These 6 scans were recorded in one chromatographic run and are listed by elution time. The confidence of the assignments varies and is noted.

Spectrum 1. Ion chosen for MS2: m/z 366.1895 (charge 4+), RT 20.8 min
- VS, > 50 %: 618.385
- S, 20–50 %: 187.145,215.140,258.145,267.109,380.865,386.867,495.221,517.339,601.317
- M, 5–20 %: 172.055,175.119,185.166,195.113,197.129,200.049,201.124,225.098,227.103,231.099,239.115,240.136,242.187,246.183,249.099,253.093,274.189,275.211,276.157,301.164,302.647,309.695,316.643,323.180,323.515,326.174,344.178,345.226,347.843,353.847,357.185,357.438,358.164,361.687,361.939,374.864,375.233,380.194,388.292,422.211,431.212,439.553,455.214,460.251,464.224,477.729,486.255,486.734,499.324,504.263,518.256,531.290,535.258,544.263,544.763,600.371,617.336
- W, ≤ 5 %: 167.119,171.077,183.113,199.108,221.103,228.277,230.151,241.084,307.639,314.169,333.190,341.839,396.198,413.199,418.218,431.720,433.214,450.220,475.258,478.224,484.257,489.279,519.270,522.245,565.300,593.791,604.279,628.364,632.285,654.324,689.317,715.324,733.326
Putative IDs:
#1 HEIDHTKPEVEK [0.99]
Assignments:
mz,ion
495.221,b4+
267.109,b2+
601.317,y5+
258.145,y2-H2O+
361.687,parent-H2O++++
361.939,parent-NH3++++
239.115,a2+
326.174,int(PEV)
276.157,y2+
316.643,b5++
249.099,b2-H2O+
380.194,b3+
323.515,y8+++ isotope
422.211,b7-H2O++
455.214,int(PEVE)
486.255,y4-H2O+
504.263,y4+
323.180,y8+++
301.164,y5++
544.763,b9++ isotope
544.263,b9++
358.164,b6-H2O++
535.258,b9-H2O++
431.212,b7++
396.198,b10+++
733.326,b6+
632.285,b5+
307.639,b5-H2O++
475.258,y8-H2O++
593.791,b10++
715.324,b6-H2O+
484.257,y8++
654.324,y11-NH3++

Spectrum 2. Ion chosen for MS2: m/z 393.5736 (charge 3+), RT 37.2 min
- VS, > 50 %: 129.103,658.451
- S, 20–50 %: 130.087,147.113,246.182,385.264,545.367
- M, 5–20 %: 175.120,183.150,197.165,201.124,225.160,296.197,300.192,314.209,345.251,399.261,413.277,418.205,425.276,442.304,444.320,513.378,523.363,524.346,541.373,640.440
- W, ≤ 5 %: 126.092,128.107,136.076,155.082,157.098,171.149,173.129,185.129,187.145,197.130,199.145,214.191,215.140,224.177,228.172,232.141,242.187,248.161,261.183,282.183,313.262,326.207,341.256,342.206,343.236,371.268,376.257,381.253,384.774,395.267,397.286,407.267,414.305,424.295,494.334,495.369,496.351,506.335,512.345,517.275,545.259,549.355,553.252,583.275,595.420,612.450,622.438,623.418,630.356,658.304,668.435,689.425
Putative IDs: none found
Some peaks fit a peptide that may have been co-isolated: KLTVVVK (2+, m/z 393.78): y1+ 147.113, b2+ 242.187, y2+ 246.182, b3+ 343.236, y3+ 345.251, b4+ 442.304, y4+ 444.320, b5+ 541.373, y5+ 545.367, b6+ 640.440, y6+ 658.451

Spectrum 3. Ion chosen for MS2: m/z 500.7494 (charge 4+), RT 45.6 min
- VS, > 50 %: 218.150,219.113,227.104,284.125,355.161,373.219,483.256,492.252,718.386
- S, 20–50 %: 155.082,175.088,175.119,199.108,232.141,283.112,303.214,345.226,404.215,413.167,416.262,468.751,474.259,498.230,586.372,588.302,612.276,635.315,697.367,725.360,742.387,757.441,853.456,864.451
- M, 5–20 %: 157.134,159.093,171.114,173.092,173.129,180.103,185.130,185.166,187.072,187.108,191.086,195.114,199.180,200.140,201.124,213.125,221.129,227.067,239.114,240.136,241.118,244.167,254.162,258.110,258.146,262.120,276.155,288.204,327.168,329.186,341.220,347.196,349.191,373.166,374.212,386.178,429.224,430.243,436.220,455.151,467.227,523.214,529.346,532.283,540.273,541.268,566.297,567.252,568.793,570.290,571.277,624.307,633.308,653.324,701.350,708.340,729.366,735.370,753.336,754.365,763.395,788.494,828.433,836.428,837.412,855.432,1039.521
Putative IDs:
#1 RPEDNLKPEGEFNTPEK [0.99]
Assignments:
mz,ion
725.360,b6+
853.456,b7+
697.367,a6+
612.276,b5+
474.259,y4+
588.302,y5+
498.230,b4+
254.162,b2+
735.370,y6+
633.308,b11++
571.277,y5-NH3+
258.146,y2-H2O+
570.290,y5-H2O+
276.155,y2+
568.793,b10++
187.108,y3++
708.340,b6-NH3+
624.307,b11-H2O++
540.273,b9++
836.428,b7-NH3+

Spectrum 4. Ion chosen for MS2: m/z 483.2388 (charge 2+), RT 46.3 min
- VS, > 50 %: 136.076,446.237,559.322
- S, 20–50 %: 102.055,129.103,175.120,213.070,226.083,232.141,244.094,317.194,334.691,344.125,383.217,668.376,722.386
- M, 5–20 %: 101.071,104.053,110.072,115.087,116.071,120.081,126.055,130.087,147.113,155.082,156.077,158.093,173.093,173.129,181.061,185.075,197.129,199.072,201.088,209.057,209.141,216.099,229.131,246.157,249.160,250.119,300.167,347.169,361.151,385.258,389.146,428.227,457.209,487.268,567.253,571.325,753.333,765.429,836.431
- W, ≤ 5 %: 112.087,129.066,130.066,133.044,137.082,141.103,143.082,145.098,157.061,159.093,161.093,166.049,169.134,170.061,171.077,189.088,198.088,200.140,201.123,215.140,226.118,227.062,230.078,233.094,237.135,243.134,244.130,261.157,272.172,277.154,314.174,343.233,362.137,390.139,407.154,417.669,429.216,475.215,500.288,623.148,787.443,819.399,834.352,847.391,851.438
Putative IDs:
#1 ENYLEAAR [0.99]
Assignments:
mz,ion
136.076,imm(Y)
446.237,y4+
559.322,y5+
722.386,y6+
317.194,y3+
175.120,y1+
102.055,a1+
226.083,b2-H2O+
244.094,b2+
173.093,int(EA-CO)
428.227,y4-H2O+
389.146,b3-H2O+
158.093,y1-NH3+
249.160,int(YL-CO)
246.157,y2+
229.131,y2-NH3+
201.088,int(EA)
216.099,a2+
300.167,y3-NH3+
836.431,y7+
115.087,int(AA-CO)
112.087,imm(R-NH3)
143.082,int(AA)
243.134,int(LE)
215.140,int(LE-CO)
277.154,int(YL)
819.399,y7-NH3+
407.154,b3+
314.174,int(LEA)

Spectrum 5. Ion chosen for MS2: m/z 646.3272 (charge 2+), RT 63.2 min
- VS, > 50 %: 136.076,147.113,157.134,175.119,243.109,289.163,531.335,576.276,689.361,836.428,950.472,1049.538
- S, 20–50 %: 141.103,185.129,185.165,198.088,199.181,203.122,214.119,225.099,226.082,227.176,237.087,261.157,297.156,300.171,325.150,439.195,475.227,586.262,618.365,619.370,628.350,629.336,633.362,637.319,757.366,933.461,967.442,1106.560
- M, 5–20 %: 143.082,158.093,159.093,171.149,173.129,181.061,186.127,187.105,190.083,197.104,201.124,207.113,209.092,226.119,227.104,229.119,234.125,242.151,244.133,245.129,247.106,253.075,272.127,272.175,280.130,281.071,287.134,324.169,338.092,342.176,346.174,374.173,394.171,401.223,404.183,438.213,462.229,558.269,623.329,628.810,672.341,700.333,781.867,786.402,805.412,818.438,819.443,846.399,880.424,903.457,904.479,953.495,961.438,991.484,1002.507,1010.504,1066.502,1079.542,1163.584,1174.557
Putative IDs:
#1 QNVNFLTADGGR [0.99]
Assignments:
mz,ion
576.276,y6+
689.361,y7+
950.472,y9+
289.163,y3+
175.119,y1+
836.428,y8+
1049.538,y10+
243.109,b2+
637.319,parent-H2O++
225.099,b2-H2O+
226.082,b2-NH3+
475.227,y5+
586.262,b5-NH3+
325.150,b3-NH3+
439.195,b4-NH3+
324.169,b3-H2O+
280.130,y6-NH3++
342.176,b3+
1163.584,y11+
558.269,y6-H2O+
438.213,b4-H2O+
158.093,y1-NH3+

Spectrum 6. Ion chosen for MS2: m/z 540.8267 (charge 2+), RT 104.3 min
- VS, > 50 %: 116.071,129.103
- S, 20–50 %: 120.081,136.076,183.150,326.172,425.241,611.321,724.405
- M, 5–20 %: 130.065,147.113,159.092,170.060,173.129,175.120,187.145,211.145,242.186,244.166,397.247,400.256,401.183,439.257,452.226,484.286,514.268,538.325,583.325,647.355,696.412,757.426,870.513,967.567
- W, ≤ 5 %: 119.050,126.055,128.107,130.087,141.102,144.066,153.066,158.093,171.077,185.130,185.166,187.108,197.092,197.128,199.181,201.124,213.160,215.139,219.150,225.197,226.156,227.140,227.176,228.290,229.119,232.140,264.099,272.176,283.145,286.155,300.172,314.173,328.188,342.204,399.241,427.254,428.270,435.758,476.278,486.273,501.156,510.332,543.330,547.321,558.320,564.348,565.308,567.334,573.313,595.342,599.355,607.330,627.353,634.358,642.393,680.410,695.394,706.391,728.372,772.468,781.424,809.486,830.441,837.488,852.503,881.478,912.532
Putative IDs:
#1 IPIDVWLKP [0.99]
Assignments:
mz,ion
116.071,y1+
183.150,a2+
724.405,b6+
326.172,int(PID)
611.321,int(PIDVW)
425.241,int(PIDV)
211.145,b2+
401.183,int(DVW)
514.268,int(IDVW)
244.166,y2+
484.286,y8++
159.092,imm(W)
696.412,a6+
757.426,y6+
870.513,y7+
538.325,b5+
439.257,b4+
967.567,y8+
328.188,int(IDV)
852.503,y7-H2O+
510.332,a5+
837.488,b7+
399.241,int(VWL)
435.758,y7++
226.156,y2-H2O+
428.270,int(WLK)
642.393,y5+
706.391,b6-H2O+
227.140,y2-NH3+
543.330,y4+

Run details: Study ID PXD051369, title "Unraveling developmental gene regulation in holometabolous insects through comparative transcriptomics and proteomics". This sample is of Bombyx mori origin. Sample details: material: whole animal; time: pupa, day 3 post-pupation; stage: pupa. Proteolysis: trypsin. Instrument and fragmentation method: Orbitrap Exploris 480, HCD.